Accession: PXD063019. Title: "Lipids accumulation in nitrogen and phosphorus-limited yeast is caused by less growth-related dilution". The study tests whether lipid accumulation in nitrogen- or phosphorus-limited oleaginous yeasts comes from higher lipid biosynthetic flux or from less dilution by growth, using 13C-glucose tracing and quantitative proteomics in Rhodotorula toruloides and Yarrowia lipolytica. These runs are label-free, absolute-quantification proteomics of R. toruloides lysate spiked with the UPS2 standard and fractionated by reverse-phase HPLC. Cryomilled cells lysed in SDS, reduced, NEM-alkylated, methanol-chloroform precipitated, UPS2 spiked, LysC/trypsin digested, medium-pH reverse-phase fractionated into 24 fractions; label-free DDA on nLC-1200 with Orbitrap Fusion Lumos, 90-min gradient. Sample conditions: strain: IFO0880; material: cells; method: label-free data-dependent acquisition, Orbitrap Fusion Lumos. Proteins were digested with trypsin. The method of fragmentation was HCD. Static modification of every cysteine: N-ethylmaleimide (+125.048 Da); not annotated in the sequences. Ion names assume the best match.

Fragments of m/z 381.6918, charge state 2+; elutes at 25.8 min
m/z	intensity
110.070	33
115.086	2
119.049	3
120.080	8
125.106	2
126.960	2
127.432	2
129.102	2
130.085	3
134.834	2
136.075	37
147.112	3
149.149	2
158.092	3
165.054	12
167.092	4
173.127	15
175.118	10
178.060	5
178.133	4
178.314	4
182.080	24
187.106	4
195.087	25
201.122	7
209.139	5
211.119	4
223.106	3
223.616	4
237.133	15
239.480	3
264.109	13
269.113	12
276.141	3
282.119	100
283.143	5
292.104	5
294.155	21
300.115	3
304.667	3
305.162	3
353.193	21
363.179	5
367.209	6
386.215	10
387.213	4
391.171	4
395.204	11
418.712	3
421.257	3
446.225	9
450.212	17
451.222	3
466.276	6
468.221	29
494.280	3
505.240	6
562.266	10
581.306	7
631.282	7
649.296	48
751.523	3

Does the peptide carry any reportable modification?
No.

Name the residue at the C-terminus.
Tyrosine, written Y.

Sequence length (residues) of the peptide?
7 amino acid residues.

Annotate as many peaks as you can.
182.080 -> y1; 269.113 -> y2; 505.240 -> y4; 562.266 -> y5; 649.296 -> y6; 201.122 -> b2; 395.204 -> b4; 494.280 -> b5; 581.306 -> b6; 631.282 -> y6-H2O; 173.127 -> a2; 367.209 -> a4; 466.276 -> a5; 264.109 -> int SGH-H2O; 282.119 -> int SGH; 294.155 -> int GHV; 110.070 -> immonium H; 136.075 -> immonium Y

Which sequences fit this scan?
1. LSGHVSY - 99%

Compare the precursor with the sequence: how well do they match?
The calculated m/z equals 381.6927; accordingly, the error equals -2.3 ppm.